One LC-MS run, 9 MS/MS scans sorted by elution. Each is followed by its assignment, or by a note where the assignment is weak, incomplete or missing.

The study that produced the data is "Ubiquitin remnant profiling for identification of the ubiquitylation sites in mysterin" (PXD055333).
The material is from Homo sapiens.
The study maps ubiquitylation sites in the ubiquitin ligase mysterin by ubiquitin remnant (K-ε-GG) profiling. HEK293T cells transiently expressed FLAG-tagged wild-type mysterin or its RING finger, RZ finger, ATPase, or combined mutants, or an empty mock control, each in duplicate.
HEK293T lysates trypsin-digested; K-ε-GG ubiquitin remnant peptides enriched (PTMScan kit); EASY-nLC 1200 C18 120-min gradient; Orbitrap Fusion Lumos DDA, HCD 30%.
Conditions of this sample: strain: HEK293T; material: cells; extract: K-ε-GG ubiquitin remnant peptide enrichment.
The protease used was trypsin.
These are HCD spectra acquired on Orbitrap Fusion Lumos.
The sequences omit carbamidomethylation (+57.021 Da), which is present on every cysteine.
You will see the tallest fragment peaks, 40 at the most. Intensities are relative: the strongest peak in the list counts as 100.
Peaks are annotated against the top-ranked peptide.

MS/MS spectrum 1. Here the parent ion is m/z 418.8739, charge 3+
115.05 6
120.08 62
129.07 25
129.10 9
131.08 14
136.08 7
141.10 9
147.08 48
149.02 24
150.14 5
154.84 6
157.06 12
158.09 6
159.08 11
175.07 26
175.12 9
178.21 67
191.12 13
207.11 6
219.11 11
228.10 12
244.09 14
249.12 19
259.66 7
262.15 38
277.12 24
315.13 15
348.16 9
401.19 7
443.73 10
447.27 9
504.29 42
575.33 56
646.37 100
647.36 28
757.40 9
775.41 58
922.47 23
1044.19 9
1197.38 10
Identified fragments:
175.12 → y1
262.15 → y2
504.29 → y3
575.33 → y4
646.37 → y5
775.41 → y6
922.47 → y7
175.07 → b2
158.09 → y1-NH3
757.40 → y6-H2O
157.06 → b2-H2O
244.09 → b3-H2O
315.13 → b4-H2O
147.08 → a2
131.08 → internal SA-CO
159.08 → internal SA
191.12 → internal AF-CO
219.11 → internal AF
249.12 → internal FE-CO
277.12 → internal FE
348.16 → internal AFE
120.08 → Imm-F
Peptide call: SSSAFEAAK(+114.04)SR
Assignment confidence: firm

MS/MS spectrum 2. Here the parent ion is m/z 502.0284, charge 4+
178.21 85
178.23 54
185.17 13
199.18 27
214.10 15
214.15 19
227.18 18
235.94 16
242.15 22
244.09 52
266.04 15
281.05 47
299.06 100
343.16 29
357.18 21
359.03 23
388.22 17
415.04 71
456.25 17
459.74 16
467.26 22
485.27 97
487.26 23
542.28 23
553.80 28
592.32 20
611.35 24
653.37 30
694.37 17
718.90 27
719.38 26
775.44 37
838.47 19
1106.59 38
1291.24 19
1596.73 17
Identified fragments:
388.22 → y4
485.27 → y5
1106.59 → y11
553.80 → y11 2+
653.37 → y13 2+
718.90 → y14 2+
775.44 → y15 2+
343.16 → b3
456.25 → b4
467.26 → y5-H2O
357.18 → internal DQI
Peptide call: VDQIIMAKPAGGPK(+114.04)PPSGK
Assignment confidence: good

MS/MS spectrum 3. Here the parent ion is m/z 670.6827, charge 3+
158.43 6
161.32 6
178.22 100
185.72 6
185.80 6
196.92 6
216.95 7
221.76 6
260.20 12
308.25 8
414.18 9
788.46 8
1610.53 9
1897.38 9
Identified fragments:
260.20 → y2
788.46 → y7
Peptide call: K(+114.04)LAEYKCNTNTAIELK
Assignment confidence: speculative
Close rivals: KLAEYK(+114.04)CNTNTAIELK (speculative)
The peaks do not settle the modification site.

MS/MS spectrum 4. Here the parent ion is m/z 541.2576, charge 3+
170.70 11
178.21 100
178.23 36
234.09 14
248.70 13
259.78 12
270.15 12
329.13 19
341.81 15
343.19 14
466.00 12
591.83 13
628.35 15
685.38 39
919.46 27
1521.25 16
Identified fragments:
628.35 → y4
685.38 → y5
343.19 → y5 2+
919.46 → y7
234.09 → a2
270.15 → internal TPA
329.13 → internal PAC
Peptide call: CTPACISFGPK(+114.04)NR
Assignment confidence: good

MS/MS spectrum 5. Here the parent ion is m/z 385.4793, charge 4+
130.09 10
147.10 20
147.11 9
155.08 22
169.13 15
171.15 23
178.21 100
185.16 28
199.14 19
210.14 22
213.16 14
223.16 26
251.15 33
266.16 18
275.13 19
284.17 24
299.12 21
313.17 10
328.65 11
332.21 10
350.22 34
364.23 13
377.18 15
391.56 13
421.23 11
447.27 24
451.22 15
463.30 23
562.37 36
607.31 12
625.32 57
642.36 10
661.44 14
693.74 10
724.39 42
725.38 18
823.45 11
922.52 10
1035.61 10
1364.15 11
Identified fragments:
147.11 → y1
284.17 → y2
421.23 → y3
625.32 → y5
313.17 → y5 2+
724.39 → y6
823.45 → y7
922.52 → y8
1035.61 → y9
391.56 → y10 3+
155.08 → b2
130.09 → y1-NH3
266.16 → y2-H2O
350.22 → internal VLH
447.27 → internal PVLH
463.30 → internal VLHI
Peptide call: GPVLHIVVVGFHHK
Assignment confidence: firm

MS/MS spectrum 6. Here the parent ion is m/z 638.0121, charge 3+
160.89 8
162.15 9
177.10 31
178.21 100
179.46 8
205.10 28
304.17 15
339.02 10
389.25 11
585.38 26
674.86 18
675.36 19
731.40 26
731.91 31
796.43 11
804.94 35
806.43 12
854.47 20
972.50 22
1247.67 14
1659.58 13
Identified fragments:
389.25 → y2
585.38 → y4
972.50 → y7
1247.67 → y9
674.86 → y10 2+
731.40 → y11 2+
804.94 → y12 2+
854.47 → y13 2+
205.10 → b2
304.17 → b3
796.43 → y12-NH3 2+
177.10 → a2
675.36 → y10 2+ iso1
731.91 → y11 2+ iso1
Peptide call: GFVFITFKEEEPVK(+114.04)K
Assignment confidence: good
Close rivals: GFVFITFKEEEPVKK(+114.04) (speculative)
The peaks do not settle the modification site.

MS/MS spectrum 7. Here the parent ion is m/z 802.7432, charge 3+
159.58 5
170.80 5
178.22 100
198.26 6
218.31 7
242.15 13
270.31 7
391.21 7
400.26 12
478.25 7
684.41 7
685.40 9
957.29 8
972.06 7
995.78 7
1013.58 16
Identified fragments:
400.26 → y4
684.41 → y7
1013.58 → y9
242.15 → b2
Peptide call: LQDTYNLDTDTISK(+114.04)GNLPGVK
Assignment confidence: tentative

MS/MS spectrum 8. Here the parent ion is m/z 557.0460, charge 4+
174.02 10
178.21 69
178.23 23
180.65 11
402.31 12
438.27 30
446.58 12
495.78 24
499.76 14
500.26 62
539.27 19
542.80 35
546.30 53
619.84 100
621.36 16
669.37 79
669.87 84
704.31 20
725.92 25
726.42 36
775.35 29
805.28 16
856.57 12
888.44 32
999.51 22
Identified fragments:
438.27 → y7 2+
495.78 → y8 2+
546.30 → y9 2+
619.84 → y10 2+
669.37 → y11 2+
446.58 → y11 3+
725.92 → y12 2+
704.31 → b6
775.35 → b7
888.44 → b8
669.87 → y11 2+ iso1
726.42 → y12 2+ iso1
Peptide call: GTHFNFAIVFTDVKRPGYR
Assignment confidence: good

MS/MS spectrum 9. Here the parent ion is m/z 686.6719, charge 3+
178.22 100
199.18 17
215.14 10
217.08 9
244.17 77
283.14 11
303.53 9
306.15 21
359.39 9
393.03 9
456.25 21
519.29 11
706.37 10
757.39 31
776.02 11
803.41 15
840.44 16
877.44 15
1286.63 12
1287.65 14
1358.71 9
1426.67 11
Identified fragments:
244.17 → y2
456.25 → y4
757.39 → y7
1286.63 → y11
803.41 → y14 2+
306.15 → b3
Peptide call: AAYFGVYDTAK(+114.04)GMLPDPK
Assignment confidence: good